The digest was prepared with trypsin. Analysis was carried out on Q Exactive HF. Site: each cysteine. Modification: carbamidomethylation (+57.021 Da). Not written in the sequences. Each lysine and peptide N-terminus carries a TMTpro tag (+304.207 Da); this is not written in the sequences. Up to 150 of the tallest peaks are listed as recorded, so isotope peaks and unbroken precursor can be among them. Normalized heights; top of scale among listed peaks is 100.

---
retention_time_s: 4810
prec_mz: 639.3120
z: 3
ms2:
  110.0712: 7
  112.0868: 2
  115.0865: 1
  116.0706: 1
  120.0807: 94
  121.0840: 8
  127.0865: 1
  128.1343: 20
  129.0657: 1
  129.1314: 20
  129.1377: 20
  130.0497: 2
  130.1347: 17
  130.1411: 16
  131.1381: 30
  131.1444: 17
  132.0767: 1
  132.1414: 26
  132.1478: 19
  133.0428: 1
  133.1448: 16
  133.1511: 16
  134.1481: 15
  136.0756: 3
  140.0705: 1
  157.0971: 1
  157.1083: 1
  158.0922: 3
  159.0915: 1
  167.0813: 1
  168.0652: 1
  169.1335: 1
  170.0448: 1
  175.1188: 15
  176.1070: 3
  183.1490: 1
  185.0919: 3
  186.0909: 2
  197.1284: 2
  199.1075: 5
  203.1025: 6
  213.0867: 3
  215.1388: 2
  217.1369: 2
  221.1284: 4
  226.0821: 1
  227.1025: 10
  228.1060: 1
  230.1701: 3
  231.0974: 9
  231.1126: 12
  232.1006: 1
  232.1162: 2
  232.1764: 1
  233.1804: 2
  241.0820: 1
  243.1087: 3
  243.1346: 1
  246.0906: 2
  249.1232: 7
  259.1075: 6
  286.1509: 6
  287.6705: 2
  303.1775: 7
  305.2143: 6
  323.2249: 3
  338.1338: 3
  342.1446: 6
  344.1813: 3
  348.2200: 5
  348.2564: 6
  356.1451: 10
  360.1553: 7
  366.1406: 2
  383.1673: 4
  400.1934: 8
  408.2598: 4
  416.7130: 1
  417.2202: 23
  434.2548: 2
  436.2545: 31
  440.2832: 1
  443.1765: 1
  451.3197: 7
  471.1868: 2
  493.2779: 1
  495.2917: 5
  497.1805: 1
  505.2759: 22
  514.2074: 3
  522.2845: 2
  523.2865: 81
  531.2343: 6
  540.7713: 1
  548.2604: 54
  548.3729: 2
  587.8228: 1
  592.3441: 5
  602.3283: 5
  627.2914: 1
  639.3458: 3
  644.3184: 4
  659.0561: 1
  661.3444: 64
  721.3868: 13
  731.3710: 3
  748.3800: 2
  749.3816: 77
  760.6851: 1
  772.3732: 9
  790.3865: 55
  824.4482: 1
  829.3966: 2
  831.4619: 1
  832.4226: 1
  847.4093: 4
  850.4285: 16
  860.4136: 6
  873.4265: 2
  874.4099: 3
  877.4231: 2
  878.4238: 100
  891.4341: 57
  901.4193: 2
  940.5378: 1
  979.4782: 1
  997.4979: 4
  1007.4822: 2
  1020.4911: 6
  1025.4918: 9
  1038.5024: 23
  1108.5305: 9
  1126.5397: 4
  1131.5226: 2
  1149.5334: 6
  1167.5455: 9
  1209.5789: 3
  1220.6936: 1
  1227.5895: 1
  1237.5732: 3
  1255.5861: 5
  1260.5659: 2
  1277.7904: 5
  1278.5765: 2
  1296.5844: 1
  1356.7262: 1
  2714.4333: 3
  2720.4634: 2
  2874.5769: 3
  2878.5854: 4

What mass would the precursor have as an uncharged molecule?
Subtract 1.00728 from the m/z and multiply the result by 3: 1914.914 Da.

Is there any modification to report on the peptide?
No modifications to list.

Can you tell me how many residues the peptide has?
Number of residues: 13.

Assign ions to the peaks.
175.1188 y1, 303.1775 y2, 417.2202 y3, 548.2604 y4, 661.3444 y5, 790.3865 y6, 891.4341 y7, 1038.5024 y8, 1167.5455 y9, 1296.5844 y10, 436.2545 b1, 523.2865 b2, 749.3816 b4, 878.4238 b5, 1025.4918 b6, 1126.5397 b7, 1255.5861 b8, 157.1083 y1-H2O, 158.0922 y1-NH3, 286.1509 y2-NH3, 400.1934 y3-NH3, 531.2343 y4-NH3, 644.3184 y5-NH3, 772.3732 y6-H2O, 873.4265 y7-H2O, 874.4099 y7-NH3, 1020.4911 y8-H2O, 1149.5334 y9-H2O, 1278.5765 y10-H2O, 505.2759 b2-H2O, 602.3283 b3-H2O, 731.3710 b4-H2O, 860.4136 b5-H2O, 1007.4822 b6-H2O, 1108.5305 b7-H2O, 1237.5732 b8-H2O, 408.2598 a1, 495.2917 a2, 592.3441 a3, 721.3868 a4, 850.4285 a5, 997.4979 a6, 1227.5895 a8, 157.0971 SP-CO internal, 167.0813 SP-H2O internal, 185.0919 SP internal, 199.1075 PE-CO internal, 203.1025 TE-CO internal, 213.0867 TE-H2O internal, 215.1388 EI-CO internal, 221.1284 FT-CO internal, 227.1025 PE internal, 231.0974 TE internal, 231.1126 FT-H2O internal, 243.1087 NQ internal, 243.1346 EI internal, 246.0906 MN internal, 249.1232 FT internal, 338.1338 PEE-H2O internal, 344.1813 TEI internal, 356.1451 PEE internal, 443.1765 SPEE internal, 112.0868 imm(R-NH3), 120.0807 imm(F), 305.2143 intact tag, 128.1343 tag reporter, 129.1314 tag reporter, 129.1377 tag reporter, 130.1347 tag reporter, 130.1411 tag reporter, 131.1381 tag reporter, 131.1444 tag reporter, 132.1414 tag reporter, 132.1478 tag reporter, 133.1448 tag reporter, 133.1511 tag reporter, 134.1481 tag reporter, 121.0840 imm(F) isotope, 228.1060 PE internal isotope, 232.1006 TE internal isotope, 232.1162 FT-H2O internal isotope

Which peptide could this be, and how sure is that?
MSPEEFTEIMNQR (secure, 99%)